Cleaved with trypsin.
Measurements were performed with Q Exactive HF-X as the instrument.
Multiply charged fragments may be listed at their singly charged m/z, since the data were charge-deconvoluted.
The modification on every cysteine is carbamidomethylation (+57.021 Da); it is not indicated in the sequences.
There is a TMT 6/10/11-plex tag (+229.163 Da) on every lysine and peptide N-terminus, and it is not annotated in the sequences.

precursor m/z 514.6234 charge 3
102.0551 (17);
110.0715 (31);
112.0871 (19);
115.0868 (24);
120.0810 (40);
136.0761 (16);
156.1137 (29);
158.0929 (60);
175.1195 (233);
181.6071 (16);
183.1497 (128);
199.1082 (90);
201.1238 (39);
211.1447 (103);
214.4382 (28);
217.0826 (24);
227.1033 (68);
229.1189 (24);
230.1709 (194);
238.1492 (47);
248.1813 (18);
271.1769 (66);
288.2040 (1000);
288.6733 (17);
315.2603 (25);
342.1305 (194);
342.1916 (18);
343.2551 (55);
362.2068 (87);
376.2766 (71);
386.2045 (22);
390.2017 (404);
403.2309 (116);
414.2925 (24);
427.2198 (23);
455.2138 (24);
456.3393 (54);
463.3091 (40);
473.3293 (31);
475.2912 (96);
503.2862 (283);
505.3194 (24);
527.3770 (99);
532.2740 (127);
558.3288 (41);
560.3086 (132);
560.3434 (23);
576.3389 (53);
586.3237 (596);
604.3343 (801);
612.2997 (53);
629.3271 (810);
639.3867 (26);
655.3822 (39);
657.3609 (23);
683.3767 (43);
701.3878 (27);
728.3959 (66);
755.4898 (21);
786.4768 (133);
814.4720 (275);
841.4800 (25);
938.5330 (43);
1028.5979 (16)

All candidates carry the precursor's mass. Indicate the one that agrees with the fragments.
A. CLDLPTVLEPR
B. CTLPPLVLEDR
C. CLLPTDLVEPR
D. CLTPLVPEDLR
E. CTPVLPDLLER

Candidate D.

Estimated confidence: 0.99
Annotated peaks:
immonium E: 102.0551
immonium R-17: 112.0871
y1-17: 158.0929
y1: 175.1195
int. PL-28: 183.1497
int. TP: 199.1082
int. DL-28: 201.1238
int. PL: 211.1447
int. PE: 227.1033
int. DL: 229.1189
intact tag: 230.1709
y2-17: 271.1769
y2: 288.2040
int. PED: 342.1305
a1: 362.2068
y3-17: 386.2045
b1: 390.2017
y3: 403.2309
int. PEDL: 455.2138
a2: 475.2912
b2: 503.2862
y4: 532.2740
a3: 576.3389
b3-18: 586.3237
b3: 604.3343
y5-17: 612.2997
y5: 629.3271
b4-18: 683.3767
b4: 701.3878
y6: 728.3959
a5: 786.4768
b5: 814.4720
y7: 841.4800
y8: 938.5330